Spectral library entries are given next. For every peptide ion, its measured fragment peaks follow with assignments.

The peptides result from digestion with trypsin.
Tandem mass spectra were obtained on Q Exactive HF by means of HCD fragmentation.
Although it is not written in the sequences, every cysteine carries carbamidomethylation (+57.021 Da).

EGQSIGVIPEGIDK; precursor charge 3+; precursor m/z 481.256
658.339: I = 100 <y6>
329.673: I = 37 <y6++>
297.127: I = 36
432.244: I = 27 <y4>
284.123: I = 26 <internal PEG>
185.128: I = 23
104.053: I = 21
512.234: I = 19 <internal PEGID>
129.102: I = 18 <y1-H2O>
369.213: I = 18
262.139: I = 17 <y2>
482.919: I = 16
227.102: I = 15 <internal PE>
554.256: I = 14 <b6-H2O>
561.287: I = 14 <y5>
157.133: I = 14
397.208: I = 12 <internal IPEG>
464.909: I = 12
147.113: I = 12 <y1>
462.930: I = 11
199.107: I = 10 <internal PE-CO>
366.140: I = 10
120.081: I = 9
130.086: I = 8 <y1-NH3>
384.150: I = 8 <b4-H2O>
479.223: I = 7
653.324: I = 7 <b7-H2O>
271.147: I = 6
543.276: I = 6 <y5-H2O>
572.267: I = 6 <b6>
226.119: I = 6
173.128: I = 6 <internal SI-CO>
166.086: I = 6
186.087: I = 6 <internal GQ>
223.108: I = 6
451.223: I = 6
530.244: I = 6
671.335: I = 6 <b7>
537.228: I = 6
136.076: I = 6
169.060: I = 5 <b2-H2O>
771.424: I = 5 <y7>
497.235: I = 5 <b5-H2O>
640.326: I = 5 <y6-H2O>
294.180: I = 5
536.245: I = 5
175.090: I = 5
315.129: I = 4 <b3>
258.144: I = 4 <internal SIG>
519.219: I = 4
233.164: I = 4
201.123: I = 4 <internal SI>
203.085: I = 4
469.241: I = 4
255.108: I = 4
143.118: I = 4
244.129: I = 3 <y2-H2O>
369.176: I = 3
654.312: I = 3 <b7-NH3>
357.213: I = 3 <y3-H2O>
286.139: I = 3 <internal GID>
636.298: I = 3
187.071: I = 3 <b2>
127.086: I = 3
Certainty: firm

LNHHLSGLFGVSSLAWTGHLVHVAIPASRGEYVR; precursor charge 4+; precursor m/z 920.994
1074.568: I = 100 <y19++>
981.532: I = 86 <y18++>
1110.086: I = 81 <y20++>
931.001: I = 72 <y17++>
110.071: I = 66 <imm(H)>
120.080: I = 55 <imm(F)>
129.101: I = 53
136.075: I = 51 <imm(Y)>
914.170: I = 50
1060.558: I = 49 <y30+++>
727.891: I = 43 <y13++>
502.250: I = 42 <b4>
159.091: I = 41 <imm(W)>
1253.658: I = 39 <y23++>
917.963: I = 39
833.966: I = 38 <y15++>
916.972: I = 34
777.423: I = 34 <y14++>
1022.872: I = 31 <y29+++>
916.731: I = 30 <parent-NH3++++>
365.191: I = 30 <b3>
666.341: I = 28 <b13-H2O++>
539.283: I = 28
830.194: I = 27
830.441: I = 27
474.253: I = 27 <a4>
175.118: I = 27 <y1>
740.391: I = 26 <y20+++>
917.341: I = 25
897.362: I = 24
902.495: I = 24 <y16++>
864.207: I = 24 <y32++++>
1210.139: I = 24 <y22++>
621.342: I = 24
1101.578: I = 24 <y20-NH3++>
615.332: I = 23 <b5>
888.470: I = 23
722.878: I = 23 <b14-H2O++>
994.525: I = 22
937.152: I = 22 <y26+++>
655.020: I = 22
993.862: I = 22 <y28+++>
913.972: I = 22
588.319: I = 21 <b11++>
275.124: I = 21 <internal HH>
1533.781: I = 21
887.944: I = 21
767.401: I = 21 <b15++>
1106.587: I = 21
914.761: I = 21
872.464: I = 20 <b8>
1331.695: I = 20 <y25++>
913.772: I = 20
893.349: I = 20
846.946: I = 20
716.716: I = 20 <y19+++>
909.764: I = 19
810.949: I = 19
1167.125: I = 19
1087.845: I = 18
845.930: I = 18
1156.568: I = 18
155.117: I = 17
714.878: I = 17
Certainty: firm

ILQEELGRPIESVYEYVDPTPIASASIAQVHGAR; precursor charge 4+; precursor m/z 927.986
689.381: I = 100 <y14++>
788.431: I = 91 <y16++>
136.075: I = 68 <imm(Y)>
939.521: I = 65 <b8>
1096.581: I = 64 <y11>
1377.755: I = 64 <y14>
1167.618: I = 58 <y12>
938.514: I = 46 <y9>
738.398: I = 44 <y7>
845.944: I = 43 <y17++>
293.112: I = 40 <internal YE>
1464.801: I = 30 <b13>
674.365: I = 29 <b12-H2O++>
440.234: I = 29 <y4>
199.180: I = 29 <a2>
183.149: I = 28 <internal PI-CO>
1009.550: I = 27 <y10>
303.176: I = 21 <y3>
667.359: I = 20 <y6>
683.370: I = 18 <b12++>
977.011: I = 18 <y19++>
314.133: I = 17 <internal DPT>
456.174: I = 17 <internal YEY>
723.899: I = 17 <b13-H2O++>
895.478: I = 17 <y18++>
1278.700: I = 16 <b11>
265.117: I = 16 <internal YE-CO>
211.143: I = 16 <internal PI>
282.180: I = 16 <internal PIA>
199.107: I = 16 <internal PT>
851.482: I = 16 <y8>
378.164: I = 15 <internal YVD>
227.174: I = 15 <b2>
355.232: I = 15 <b3>
1123.063: I = 14 <y21++>
1575.854: I = 13 <y16>
539.303: I = 13 <y5>
235.143: I = 13 <internal VY-CO>
171.112: I = 13 <internal LG>
779.426: I = 12 <y16-H2O++>
1149.663: I = 12 <b10>
1280.702: I = 12 <y13>
1365.734: I = 11 <b12>
639.854: I = 11 <b11++>
613.317: I = 11 <b5>
1031.512: I = 11
584.313: I = 11 <y12++>
1041.531: I = 10 <y20++>
1436.816: I = 10
340.185: I = 10 <internal PIE>
101.071: I = 9 <imm(Q)>
175.118: I = 8 <y1>
878.956: I = 8 <b15++>
459.923: I = 8 <y14+++>
561.283: I = 8
263.138: I = 8 <internal VY>
480.280: I = 8 <internal PTPIA>
726.399: I = 8 <b6>
1144.591: I = 8
258.108: I = 7 <internal QE>
595.306: I = 7 <b5-H2O>
409.243: I = 7 <internal PTPI>
242.149: I = 7 <internal LQ>
1756.906: I = 7 <b15>
Certainty: firm

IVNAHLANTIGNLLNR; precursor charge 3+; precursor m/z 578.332
686.391: I = 100 <y6>
185.164: I = 28 <a2>
402.243: I = 20 <y3>
120.080: I = 18
934.503: I = 16 <b9>
175.118: I = 13 <y1>
129.102: I = 13
136.075: I = 13
629.368: I = 12 <y5>
916.495: I = 12 <b9-H2O>
648.380: I = 11 <b6>
110.071: I = 11 <imm(H)>
799.474: I = 11 <y7>
159.091: I = 11
833.461: I = 10 <b8>
535.295: I = 10 <b5>
289.160: I = 9 <y2>
323.145: I = 8 <internal NAH>
213.158: I = 8 <b2>
187.143: I = 8 <internal TI-CO>
147.112: I = 8
669.365: I = 7 <y6-NH3>
242.148: I = 7
719.416: I = 7 <b7>
1085.607: I = 7 <y10>
704.345: I = 6
285.153: I = 6 <internal VNA>
436.228: I = 6 <internal NAHL>
515.326: I = 6 <y4>
621.307: I = 6
130.086: I = 5
272.134: I = 5 <y2-NH3>
299.170: I = 5 <internal LAN>
507.302: I = 5 <a5>
1014.561: I = 5 <y9>
722.355: I = 5
172.071: I = 5 <internal GN>
1198.680: I = 5 <y11>
131.117: I = 4
305.134: I = 4
507.263: I = 4
173.128: I = 4
130.064: I = 4
199.180: I = 3
245.127: I = 3
445.245: I = 3
143.117: I = 3
132.080: I = 3
251.149: I = 3 <internal HL>
183.148: I = 3
215.138: I = 3 <internal TI>
126.091: I = 3
358.211: I = 3
821.420: I = 3
158.092: I = 3 <y1-NH3>
398.238: I = 3 <b4>
101.071: I = 3
662.321: I = 3
803.411: I = 3
233.163: I = 3
201.122: I = 3
200.139: I = 3
900.517: I = 3 <y8>
273.158: I = 3
Certainty: firm

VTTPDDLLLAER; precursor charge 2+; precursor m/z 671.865
1041.552: I = 100 <y9>
183.112: I = 43 <b2-H2O>
521.280: I = 37 <y9++>
829.474: I = 30 <y7>
601.364: I = 29 <y5>
944.501: I = 29 <y8>
284.159: I = 27 <b3-H2O>
488.280: I = 26 <y4>
1142.600: I = 22 <y10>
215.138: I = 21
714.447: I = 20 <y6>
209.139: I = 19
173.128: I = 17 <a2>
175.118: I = 17 <y1>
328.112: I = 16 <internal PDD>
375.197: I = 16 <y3>
110.071: I = 16
201.122: I = 15 <b2>
120.080: I = 15
1107.582: I = 14
237.133: I = 14
136.075: I = 13
185.091: I = 12 <internal PD-CO>
562.798: I = 11 <y10-H2O++>
573.321: I = 11
572.305: I = 10 <y10++ M+1>
571.803: I = 10 <y10++>
1099.547: I = 10
441.195: I = 9 <internal PDDL>
128.107: I = 9
213.086: I = 9 <internal PD>
129.102: I = 9
221.127: I = 7
296.123: I = 7
147.112: I = 7
197.128: I = 7
851.431: I = 6
326.169: I = 6
130.086: I = 6
1008.513: I = 6
604.819: I = 6
318.191: I = 6
554.279: I = 5 <internal PDDLL>
604.317: I = 5
171.112: I = 5 <internal TP-CO>
199.107: I = 5 <internal TP>
526.284: I = 5
262.138: I = 5
238.154: I = 5
1243.644: I = 5 <y11>
304.160: I = 5 <y2>
413.201: I = 5
1098.562: I = 4
737.386: I = 4
1206.651: I = 4
861.443: I = 4
239.138: I = 4
998.489: I = 4
600.870: I = 4
850.428: I = 4
429.158: I = 4 <internal TPDD>
175.107: I = 4
464.215: I = 3
736.382: I = 3
Certainty: firm

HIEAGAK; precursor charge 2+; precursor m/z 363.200
110.072: I = 100 <imm(H)>
129.102: I = 50 <y1-H2O>
223.155: I = 48 <a2>
147.113: I = 42 <y1>
130.086: I = 40 <y1-NH3>
251.150: I = 26 <b2>
588.335: I = 18 <y6>
475.251: I = 18 <y5>
346.209: I = 14 <y4>
508.252: I = 12 <b5>
275.171: I = 10 <y3>
218.150: I = 9 <y2>
152.057: I = 9
457.240: I = 8 <y5-H2O>
178.134: I = 8
579.287: I = 8 <b6>
155.118: I = 7
551.294: I = 7 <a6>
244.166: I = 5
189.106: I = 5
444.300: I = 5
313.707: I = 4
380.191: I = 4 <b3>
451.229: I = 4 <b4>
587.350: I = 4
466.205: I = 4
379.209: I = 3
346.178: I = 3
243.134: I = 3 <internal IE>
200.140: I = 3 <y2-H2O>
183.113: I = 3
175.119: I = 3
507.267: I = 3
543.368: I = 3
329.147: I = 2 <internal EAGA>
277.166: I = 2
597.299: I = 2
138.066: I = 2
217.082: I = 2
450.246: I = 2
361.198: I = 2
258.109: I = 2 <internal EAG>
288.203: I = 2
480.258: I = 2 <a5>
207.113: I = 2
395.168: I = 2
226.155: I = 2
201.123: I = 2 <y2-NH3>
101.108: I = 2 <imm(K)>
266.126: I = 2
251.047: I = 2
206.129: I = 2
183.077: I = 2
225.170: I = 2
112.051: I = 2
215.139: I = 1 <internal IE-CO>
371.192: I = 1 <internal IEAG>
490.240: I = 1 <b5-H2O>
274.164: I = 1
474.268: I = 1
403.017: I = 1
136.087: I = 1
136.075: I = 1
157.098: I = 1
Certainty: firm